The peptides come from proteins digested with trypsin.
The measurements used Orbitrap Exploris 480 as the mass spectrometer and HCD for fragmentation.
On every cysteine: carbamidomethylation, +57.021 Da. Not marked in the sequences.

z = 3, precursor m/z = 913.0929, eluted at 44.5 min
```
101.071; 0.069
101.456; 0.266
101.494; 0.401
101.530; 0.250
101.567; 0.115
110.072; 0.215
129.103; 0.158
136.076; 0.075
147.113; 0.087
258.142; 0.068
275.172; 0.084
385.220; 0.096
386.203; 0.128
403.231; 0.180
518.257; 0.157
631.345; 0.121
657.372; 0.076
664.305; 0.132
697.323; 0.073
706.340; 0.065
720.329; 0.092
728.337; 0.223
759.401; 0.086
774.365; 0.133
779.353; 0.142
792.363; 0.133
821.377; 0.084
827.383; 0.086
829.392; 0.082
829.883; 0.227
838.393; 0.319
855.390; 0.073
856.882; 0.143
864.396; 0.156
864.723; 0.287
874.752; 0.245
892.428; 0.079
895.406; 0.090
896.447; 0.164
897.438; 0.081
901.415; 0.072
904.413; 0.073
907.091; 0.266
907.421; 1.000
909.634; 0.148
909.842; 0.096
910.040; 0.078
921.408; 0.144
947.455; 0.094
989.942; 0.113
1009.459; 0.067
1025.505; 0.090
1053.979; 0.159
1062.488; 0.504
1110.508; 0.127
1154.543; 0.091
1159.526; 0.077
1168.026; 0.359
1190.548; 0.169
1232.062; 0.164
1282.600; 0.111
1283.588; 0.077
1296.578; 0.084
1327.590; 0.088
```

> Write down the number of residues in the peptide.
23 residues long.

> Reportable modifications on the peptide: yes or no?
No modifications to list.

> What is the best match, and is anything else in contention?
DRDFSVGVADQHQQEEHQLDQQK [confident]

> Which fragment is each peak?
precursor-NH3+++ = 907.42, b10+ = 1062.49, b20++ = 1168.03, y13++ = 838.39, precursor-H2O+++ = 907.09, y22+++ = 874.75, y13-NH3++ = 829.88, b13++ = 728.34, Imm-H = 110.07, y3+ = 403.23, b11+ = 1190.55, y7+ = 896.45, b21++ = 1232.06, b18++ = 1053.98, y1-H2O+ = 129.10, y4+ = 518.26, b16++ = 921.41, b15++ = 856.88, y12++ = 774.37, b14++ = 792.36, b12++ = 664.31, y3-NH3+ = 386.20, b19++ = 1110.51, y5+ = 631.35, b17++ = 989.94, y10+ = 1282.60, y3-H2O+ = 385.22, b9+ = 947.46, b6+ = 720.33, y9+ = 1154.54, y8+ = 1025.51, b12+ = 1327.59, y1+ = 147.11, y6+ = 759.40, y2+ = 275.17, y13-H2O++ = 829.39, b20-NH3++ = 1159.53, y11-NH3++ = 697.32, Imm-Q = 101.07, y2-NH3+ = 258.14, y17++ = 1009.46